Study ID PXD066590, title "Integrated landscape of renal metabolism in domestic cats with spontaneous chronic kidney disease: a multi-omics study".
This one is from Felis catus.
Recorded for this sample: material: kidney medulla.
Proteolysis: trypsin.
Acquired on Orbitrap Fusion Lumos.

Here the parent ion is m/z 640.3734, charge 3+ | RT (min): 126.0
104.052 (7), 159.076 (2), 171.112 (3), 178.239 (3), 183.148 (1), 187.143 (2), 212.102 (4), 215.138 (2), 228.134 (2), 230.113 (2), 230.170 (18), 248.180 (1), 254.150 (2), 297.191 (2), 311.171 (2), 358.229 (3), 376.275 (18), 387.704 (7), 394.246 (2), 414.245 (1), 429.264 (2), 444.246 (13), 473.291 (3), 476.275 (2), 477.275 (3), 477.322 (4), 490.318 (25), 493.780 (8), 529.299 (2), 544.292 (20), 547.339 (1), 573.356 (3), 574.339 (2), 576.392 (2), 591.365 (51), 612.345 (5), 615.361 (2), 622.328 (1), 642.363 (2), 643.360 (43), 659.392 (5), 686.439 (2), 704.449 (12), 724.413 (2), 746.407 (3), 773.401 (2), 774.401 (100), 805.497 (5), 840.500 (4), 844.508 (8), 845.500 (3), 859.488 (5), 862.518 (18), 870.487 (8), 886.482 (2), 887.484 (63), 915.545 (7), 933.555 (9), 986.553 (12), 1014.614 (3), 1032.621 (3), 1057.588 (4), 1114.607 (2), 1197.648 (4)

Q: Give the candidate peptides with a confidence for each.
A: (tmt)-QADVMIVAGTLTNK(tmt) - near certain

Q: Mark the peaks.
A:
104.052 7 immonium M
159.076 2 int(GT)
171.112 3 int(VA)
178.239 3 unknown
183.148 1 unknown
187.143 2 int(TL-28)
212.102 4 int(AGT-18)
215.138 2 int(TL)
228.134 2 int(VAG)
230.113 2 int(AGT)
230.170 18 intact tag
248.180 1 unknown
254.150 2 unknown
297.191 2 unknown
311.171 2 unknown
358.229 3 b(1)
376.275 18 y(1)
387.704 7 unknown
394.246 2 y(5)-18(2+)
414.245 1 unknown
429.264 2 b(2)
444.246 13 unknown
473.291 3 y(2)-17
476.275 2 unknown
477.275 3 unknown
477.322 4 unknown
490.318 25 y(2)
493.780 8 unknown
529.299 2 unknown
544.292 20 b(3)
547.339 1 unknown
573.356 3 y(9)(2+)
574.339 2 y(3)-17
576.392 2 unknown
591.365 51 y(3)
612.345 5 unknown
615.361 2 a(4)
622.328 1 unknown
642.363 2 unknown
643.360 43 b(4)
659.392 5 unknown
686.439 2 y(4)-18
704.449 12 y(4)
724.413 2 unknown
746.407 3 a(5)
773.401 2 unknown
774.401 100 b(5)
805.497 5 y(5)
840.500 4 unknown
844.508 8 y(6)-18
845.500 3 y(6)-17
859.488 5 a(6)
862.518 18 y(6)
870.487 8 unknown
886.482 2 unknown
887.484 63 b(6)
915.545 7 y(7)-18
933.555 9 y(7)
986.553 12 b(7)
1014.614 3 y(8)-18
1032.621 3 y(8)
1057.588 4 b(8)
1114.607 2 b(9)
1197.648 4 b(10)-18

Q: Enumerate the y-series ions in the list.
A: y1, y2, y3, y4, y5, y6, y7, y8 and y9.

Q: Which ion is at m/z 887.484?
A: What appears at m/z 887.484 is b(6), namely the first 6 residues (QADVMI), charge 1+.